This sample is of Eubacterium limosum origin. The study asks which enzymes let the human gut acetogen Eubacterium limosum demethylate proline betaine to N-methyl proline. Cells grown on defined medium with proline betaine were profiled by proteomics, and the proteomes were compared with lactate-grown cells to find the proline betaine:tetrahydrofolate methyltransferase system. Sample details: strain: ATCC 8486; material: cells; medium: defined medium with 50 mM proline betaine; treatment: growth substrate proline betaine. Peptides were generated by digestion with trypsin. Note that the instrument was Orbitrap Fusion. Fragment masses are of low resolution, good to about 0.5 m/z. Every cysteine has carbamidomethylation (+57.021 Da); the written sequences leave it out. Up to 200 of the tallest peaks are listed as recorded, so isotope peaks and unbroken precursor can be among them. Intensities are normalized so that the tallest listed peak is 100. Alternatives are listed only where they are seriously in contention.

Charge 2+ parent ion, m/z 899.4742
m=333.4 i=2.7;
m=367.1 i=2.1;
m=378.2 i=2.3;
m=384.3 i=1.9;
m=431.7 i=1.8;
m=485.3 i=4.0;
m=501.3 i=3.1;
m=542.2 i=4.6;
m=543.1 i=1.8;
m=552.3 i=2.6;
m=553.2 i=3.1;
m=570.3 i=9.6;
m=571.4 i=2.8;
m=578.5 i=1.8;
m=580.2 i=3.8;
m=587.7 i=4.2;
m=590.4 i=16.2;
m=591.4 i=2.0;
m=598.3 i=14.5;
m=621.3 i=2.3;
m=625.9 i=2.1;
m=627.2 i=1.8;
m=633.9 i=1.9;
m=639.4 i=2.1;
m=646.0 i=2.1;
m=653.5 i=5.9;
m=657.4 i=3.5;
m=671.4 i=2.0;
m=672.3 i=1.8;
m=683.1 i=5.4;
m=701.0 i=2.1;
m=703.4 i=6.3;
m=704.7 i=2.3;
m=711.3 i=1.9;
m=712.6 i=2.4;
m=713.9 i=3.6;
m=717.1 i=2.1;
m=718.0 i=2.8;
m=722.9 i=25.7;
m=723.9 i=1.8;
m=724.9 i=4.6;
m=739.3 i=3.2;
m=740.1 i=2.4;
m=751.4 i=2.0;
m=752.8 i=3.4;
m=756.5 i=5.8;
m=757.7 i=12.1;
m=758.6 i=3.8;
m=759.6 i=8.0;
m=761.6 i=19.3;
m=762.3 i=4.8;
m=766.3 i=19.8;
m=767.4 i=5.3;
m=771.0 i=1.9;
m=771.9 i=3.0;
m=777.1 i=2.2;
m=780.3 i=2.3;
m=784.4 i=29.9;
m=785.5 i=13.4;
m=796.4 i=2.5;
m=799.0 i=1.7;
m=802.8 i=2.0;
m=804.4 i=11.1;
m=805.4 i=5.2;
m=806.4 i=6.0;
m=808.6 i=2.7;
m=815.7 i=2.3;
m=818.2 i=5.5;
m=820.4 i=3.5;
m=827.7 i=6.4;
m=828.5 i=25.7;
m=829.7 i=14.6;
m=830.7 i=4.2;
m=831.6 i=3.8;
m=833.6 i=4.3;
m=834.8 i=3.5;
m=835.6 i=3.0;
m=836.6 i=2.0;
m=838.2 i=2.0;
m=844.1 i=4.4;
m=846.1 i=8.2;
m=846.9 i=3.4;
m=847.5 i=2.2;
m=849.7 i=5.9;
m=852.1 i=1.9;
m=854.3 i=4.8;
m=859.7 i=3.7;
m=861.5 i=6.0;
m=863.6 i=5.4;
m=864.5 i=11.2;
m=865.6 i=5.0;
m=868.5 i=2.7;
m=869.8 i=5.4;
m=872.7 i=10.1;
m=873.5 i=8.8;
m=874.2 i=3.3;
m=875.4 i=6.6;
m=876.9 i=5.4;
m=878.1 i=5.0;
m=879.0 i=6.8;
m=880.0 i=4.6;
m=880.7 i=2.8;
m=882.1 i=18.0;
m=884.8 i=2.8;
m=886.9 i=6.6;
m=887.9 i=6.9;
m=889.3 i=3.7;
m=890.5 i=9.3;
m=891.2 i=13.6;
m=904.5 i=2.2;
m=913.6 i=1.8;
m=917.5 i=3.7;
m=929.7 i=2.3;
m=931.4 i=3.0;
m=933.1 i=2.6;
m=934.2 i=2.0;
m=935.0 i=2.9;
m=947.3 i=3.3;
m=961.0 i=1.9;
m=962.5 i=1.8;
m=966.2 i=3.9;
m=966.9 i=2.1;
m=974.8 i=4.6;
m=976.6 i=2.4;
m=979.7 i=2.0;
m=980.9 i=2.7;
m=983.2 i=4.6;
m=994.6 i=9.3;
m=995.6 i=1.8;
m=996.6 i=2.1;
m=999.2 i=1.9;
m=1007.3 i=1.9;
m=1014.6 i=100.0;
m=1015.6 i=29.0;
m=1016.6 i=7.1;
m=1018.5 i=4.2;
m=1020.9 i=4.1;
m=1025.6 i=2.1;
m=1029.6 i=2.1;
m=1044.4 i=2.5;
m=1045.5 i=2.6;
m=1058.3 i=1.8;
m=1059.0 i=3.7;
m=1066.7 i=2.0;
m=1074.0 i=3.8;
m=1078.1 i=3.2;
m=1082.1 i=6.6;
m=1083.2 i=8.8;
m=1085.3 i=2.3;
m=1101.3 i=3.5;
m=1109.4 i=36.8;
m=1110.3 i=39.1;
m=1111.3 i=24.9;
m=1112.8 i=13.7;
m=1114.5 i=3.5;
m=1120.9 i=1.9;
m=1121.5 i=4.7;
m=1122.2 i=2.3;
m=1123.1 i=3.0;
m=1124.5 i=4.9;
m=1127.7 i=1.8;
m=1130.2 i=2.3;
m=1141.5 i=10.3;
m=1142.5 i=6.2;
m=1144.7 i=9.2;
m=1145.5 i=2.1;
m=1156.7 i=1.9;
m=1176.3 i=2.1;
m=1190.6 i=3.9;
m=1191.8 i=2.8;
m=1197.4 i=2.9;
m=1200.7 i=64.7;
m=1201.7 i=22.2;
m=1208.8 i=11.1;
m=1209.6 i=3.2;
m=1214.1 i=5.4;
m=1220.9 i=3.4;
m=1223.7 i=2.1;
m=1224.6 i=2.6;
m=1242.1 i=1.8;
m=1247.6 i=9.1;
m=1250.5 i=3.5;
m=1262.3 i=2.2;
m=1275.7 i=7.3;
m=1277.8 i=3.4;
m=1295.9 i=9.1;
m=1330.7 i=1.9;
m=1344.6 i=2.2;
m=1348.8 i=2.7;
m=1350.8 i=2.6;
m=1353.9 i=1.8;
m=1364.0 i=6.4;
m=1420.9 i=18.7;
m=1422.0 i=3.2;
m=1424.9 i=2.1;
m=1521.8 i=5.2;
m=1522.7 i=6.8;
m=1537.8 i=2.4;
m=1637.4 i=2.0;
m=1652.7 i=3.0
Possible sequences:
  YLTGYWPITISEINK (99%)
PTMs: none | Chemical formula: C86H128N18O24 | Mass error: -0.6 ppm | Bonds covered: 10 of 14 | Species: Eubacterium limosum | Order not fixed by the main ion series: Y1-L2, G4-Y5, E12-I13, N14-K15
Identified fragments: 1014.6 -> y9; 1200.7 -> y10; 784.4 -> b6; 1015.6 -> y9 13C; 1201.7 -> y10 13C; 766.3 -> b6-H2O; 761.6 -> y13 2+; 1420.9 -> y12; 590.4 -> y5; 598.3 -> b5; 785.5 -> b6 13C; 804.4 -> y7; 1208.8 -> b10; 570.3 -> a5; 994.6 -> b8; 890.5 -> precursor-H2O 2+; 1295.9 -> b11; 703.4 -> y6; 756.5 -> a6; 767.4 -> b6-H2O 13C; 1521.8 -> y13; 805.4 -> y7 13C; 485.3 -> y4-H2O; 917.5 -> y8; 1277.8 -> b11-H2O; 1209.6 -> b10 13C; 1422.0 -> y12 13C; 976.6 -> b8-H2O; 1537.8 -> b13; 378.2 -> b3; 996.6 -> y9-H2O; 591.4 -> y5 13C; 995.6 -> b8 13C